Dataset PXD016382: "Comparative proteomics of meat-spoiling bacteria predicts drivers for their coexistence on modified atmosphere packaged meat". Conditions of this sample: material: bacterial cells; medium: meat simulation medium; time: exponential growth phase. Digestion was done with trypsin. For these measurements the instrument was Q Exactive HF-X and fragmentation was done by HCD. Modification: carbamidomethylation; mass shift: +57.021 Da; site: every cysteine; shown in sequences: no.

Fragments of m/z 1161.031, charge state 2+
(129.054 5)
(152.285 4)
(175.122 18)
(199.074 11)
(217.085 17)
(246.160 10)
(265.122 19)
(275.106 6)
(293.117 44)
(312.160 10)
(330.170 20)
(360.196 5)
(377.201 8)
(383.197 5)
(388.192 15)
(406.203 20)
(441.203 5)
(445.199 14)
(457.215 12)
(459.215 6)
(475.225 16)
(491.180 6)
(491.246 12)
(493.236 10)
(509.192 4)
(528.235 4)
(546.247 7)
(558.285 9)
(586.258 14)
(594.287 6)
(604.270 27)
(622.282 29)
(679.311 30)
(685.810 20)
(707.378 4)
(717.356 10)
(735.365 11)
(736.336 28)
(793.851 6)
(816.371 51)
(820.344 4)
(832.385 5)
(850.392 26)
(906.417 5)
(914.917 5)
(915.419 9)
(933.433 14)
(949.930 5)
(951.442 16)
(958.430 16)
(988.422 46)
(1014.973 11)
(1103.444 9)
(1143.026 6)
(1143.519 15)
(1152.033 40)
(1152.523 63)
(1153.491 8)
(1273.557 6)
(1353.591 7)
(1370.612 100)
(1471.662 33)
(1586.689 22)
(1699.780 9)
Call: EYLSELDTPIGDGDHGMNMAR [near certain, 98%]
Formula: C96H149N27O36S2
Calculated mass: 2320.0100 Da
Share of listed intensity explained: 88%
Protein: phosphoenolpyruvate--glycerone phosphotransferase (dhaL, A0A2R8A430)
Species: Carnobacterium divergens
Observed mass: 2320.047 Da
Identified fragments:
- 175.122: y1
- 246.160: y2
- 377.201: y3
- 491.246: y4
- 679.311: y6
- 816.371: y7
- 988.422: y9
- 1103.444: y10
- 1273.557: y12
- 1370.612: y13
- 685.810: y13²⁺
- 1471.662: y14
- 736.336: y14²⁺
- 1586.689: y15
- 793.851: y15²⁺
- 1699.780: y16
- 914.917: y17²⁺
- 958.430: y18²⁺
- 1014.973: y19²⁺
- 293.117: b2
- 406.203: b3
- 493.236: b4
- 622.282: b5
- 735.365: b6
- 850.392: b7
- 951.442: b8
- 1353.591: y13-NH3
- 275.106: b2-H2O
- 388.192: b3-H2O
- 475.225: b4-H2O
- 604.270: b5-H2O
- 717.356: b6-H2O
- 832.385: b7-H2O
- 933.433: b8-H2O
- 265.122: a2
- 594.287: a5
- 1152.033: p-H2O²⁺
- 1152.523: p-NH3²⁺
- 199.074: int. SE-H2O
- 217.085: int. SE
- 312.160: int. LSE-H2O
- 330.170: int. LSE
- 383.197: int. PIGD
- 445.199: int. SELD
- 459.215: int. ELDT
- 915.419: y17²⁺ isotope